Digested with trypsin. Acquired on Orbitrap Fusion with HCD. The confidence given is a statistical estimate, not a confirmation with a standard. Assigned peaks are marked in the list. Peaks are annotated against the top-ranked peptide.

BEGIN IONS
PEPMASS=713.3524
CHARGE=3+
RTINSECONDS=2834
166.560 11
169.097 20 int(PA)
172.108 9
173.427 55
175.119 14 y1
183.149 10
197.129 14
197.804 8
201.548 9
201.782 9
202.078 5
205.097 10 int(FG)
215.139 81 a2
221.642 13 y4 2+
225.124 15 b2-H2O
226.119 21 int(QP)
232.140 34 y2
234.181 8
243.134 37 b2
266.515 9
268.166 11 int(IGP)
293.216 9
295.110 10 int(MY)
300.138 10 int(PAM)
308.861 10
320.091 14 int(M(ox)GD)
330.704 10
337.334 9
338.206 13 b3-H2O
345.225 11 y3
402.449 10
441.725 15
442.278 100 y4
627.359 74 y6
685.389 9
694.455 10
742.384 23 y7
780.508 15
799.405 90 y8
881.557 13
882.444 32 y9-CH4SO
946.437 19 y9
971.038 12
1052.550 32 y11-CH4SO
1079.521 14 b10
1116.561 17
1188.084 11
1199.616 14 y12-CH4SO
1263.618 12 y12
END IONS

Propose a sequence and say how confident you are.
ELIGPAMYFGLM(ox)GDGQPIGR
ID confidence: 0.99